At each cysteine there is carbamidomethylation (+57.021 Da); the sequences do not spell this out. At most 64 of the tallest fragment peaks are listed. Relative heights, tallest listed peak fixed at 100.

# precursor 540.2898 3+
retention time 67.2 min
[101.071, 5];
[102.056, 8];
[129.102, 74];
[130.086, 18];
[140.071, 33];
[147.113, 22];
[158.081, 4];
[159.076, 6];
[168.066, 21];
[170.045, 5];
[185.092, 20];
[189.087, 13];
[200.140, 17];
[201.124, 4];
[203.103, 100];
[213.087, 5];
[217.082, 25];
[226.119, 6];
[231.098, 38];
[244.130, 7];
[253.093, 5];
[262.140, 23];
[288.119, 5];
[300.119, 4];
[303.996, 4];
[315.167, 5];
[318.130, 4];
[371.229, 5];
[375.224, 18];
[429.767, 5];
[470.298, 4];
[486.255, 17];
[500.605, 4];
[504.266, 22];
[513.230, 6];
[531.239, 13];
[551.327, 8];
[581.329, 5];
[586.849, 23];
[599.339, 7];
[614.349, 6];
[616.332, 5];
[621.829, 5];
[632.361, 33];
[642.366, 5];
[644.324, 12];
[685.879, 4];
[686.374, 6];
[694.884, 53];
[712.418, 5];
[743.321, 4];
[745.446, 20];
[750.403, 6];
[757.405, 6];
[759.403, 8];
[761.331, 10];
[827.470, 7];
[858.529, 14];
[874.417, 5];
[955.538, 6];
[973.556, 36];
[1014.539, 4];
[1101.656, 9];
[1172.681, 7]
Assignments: 147.113 [y1] | 262.140 [y2] | 375.224 [y3] | 504.266 [y4] | 632.361 [y5] | 745.446 [y6] | 858.529 [y7] | 429.767 [y7(2+)] | 973.556 [y8] | 1101.656 [y9] | 551.327 [y9(2+)] | 1172.681 [y10] | 586.849 [y10(2+)] | 694.884 [y12(2+)] | 759.403 [y13(2+)] | 231.098 [b2] | 318.130 [b3] | 761.331 [b7] | 874.417 [b8] | 129.102 [y1-H2O] | 130.086 [y1-NH3] | 244.130 [y2-H2O] | 486.255 [y4-H2O] | 614.349 [y5-H2O] | 955.538 [y8-H2O] | 642.366 [y11-H2O(2+)] | 685.879 [y12-H2O(2+)] | 686.374 [y12-NH3(2+)] | 750.403 [y13-H2O(2+)] | 213.087 [b2-H2O] | 300.119 [b3-H2O] | 743.321 [b7-H2O] | 203.103 [a2] | 189.087 [int ES-CO] | 200.140 [int AK] | 217.082 [int ES] | 288.119 [int SEA] | 315.167 [int AKD] | 371.229 [int IKE] | 470.298 [int KDII] | 102.056 [imm. E]
Top hit: TESEAKDIIKELDK, very high
Modified residues: none; Explained intensity: 78%; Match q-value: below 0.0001; Neutral mass: 1617.848 Da; Stretches of unproven order: none

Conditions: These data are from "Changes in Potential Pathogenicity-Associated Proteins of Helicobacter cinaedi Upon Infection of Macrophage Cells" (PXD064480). Species of origin: Helicobacter cinaedi CCUG 18818 = ATCC BAA-847. Conditions of this sample: strain: ATCC BAA-847. Cleavage enzyme: trypsin. Acquisition was done on Q Exactive HF.